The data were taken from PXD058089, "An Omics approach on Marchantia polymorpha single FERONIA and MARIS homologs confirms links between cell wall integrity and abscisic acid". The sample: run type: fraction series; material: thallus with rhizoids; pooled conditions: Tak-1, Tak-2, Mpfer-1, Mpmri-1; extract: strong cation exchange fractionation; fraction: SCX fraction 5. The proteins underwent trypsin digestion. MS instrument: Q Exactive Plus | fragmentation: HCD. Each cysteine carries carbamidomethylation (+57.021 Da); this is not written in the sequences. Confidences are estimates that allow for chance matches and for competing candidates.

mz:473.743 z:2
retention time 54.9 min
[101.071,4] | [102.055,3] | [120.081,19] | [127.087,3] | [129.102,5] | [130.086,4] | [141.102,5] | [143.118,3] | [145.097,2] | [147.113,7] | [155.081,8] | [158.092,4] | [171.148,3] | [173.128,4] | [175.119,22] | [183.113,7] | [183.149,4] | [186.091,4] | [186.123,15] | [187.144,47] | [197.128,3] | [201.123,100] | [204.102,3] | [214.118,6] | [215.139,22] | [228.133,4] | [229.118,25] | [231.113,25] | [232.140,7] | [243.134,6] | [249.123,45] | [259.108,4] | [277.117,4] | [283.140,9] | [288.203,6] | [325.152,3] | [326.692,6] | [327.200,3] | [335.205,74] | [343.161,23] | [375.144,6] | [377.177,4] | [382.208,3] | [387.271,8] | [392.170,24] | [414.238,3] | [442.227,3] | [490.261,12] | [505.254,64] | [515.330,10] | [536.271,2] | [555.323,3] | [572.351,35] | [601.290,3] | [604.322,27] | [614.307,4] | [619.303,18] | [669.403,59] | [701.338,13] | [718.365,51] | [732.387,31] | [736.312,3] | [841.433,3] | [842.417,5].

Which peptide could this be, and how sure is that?
DLNVLCGR
Conf.: near certain

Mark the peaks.
y1 at 175.119 | y2 at 232.140 | y3 at 392.170 | y4 at 505.254 | y5 at 604.322 | y6 at 718.365 | b2 at 229.118 | b3 at 343.161 | b4 at 442.227 | y1-NH3 at 158.092 | y3-NH3 at 375.144 | y6-NH3 at 701.338 | b3-H2O at 325.152 | a2 at 201.123 | internal LNV at 327.200

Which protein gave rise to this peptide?
Nudix hydrolase domain-containing protein (AXG93_1617s1230, A0A176W6P6), residues 27 to 34.

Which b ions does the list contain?
b2, b3 and b4.

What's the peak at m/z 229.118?
The peak at m/z 229.118 is b2: the first 2 residues (DL), charge 1+.